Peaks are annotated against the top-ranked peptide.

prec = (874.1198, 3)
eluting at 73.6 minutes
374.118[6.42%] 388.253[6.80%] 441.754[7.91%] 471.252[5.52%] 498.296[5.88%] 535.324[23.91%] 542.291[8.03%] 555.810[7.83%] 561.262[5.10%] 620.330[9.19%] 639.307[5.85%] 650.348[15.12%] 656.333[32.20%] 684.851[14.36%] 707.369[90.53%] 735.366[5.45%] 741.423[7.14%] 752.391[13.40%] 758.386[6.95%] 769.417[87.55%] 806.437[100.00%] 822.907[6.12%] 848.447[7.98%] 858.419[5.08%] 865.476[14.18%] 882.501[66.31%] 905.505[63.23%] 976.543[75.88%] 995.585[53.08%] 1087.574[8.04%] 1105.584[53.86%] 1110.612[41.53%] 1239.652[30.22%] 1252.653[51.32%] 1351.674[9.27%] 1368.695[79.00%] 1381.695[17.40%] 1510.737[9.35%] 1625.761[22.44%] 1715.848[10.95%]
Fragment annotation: y4 388.253 | y5 535.324 | y6 650.348 | y7 707.369 | y8 806.437 | y9 905.505 | y10 976.543 | y11 1105.584 | y12 1252.653 | y13 1381.695 | y14 1510.737 | y15 1625.761 | b4 471.252 | b5 542.291 | b6 656.333 | b7 769.417 | b8 882.501 | b8++ 441.754 | b9 995.585 | b9++ 498.296 | b10 1110.612 | b10++ 555.810 | b11 1239.652 | b11++ 620.330 | b12 1368.695 | b12++ 684.851 | b13++ 758.386 | b14++ 822.907 | b15 1715.848 | b15++ 858.419 | y11-H2O 1087.574 | b6-NH3 639.307 | b7-NH3 752.391 | b8-NH3 865.476 | b12-NH3 1351.674 | a7 741.423 | int(DEE) 374.118
Peptide call: DVK(+57.02)AANILLDEEFEAVVGDFGLAK
Estimated confidence: 0.60
Lower-ranked matches: D(+57.02)VKAANILLDEEFEAVVGDFGLAK (confidence 0.15)

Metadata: Derived from Solanum tuberosum. Digestion was done with trypsin. Instrument = Q Exactive.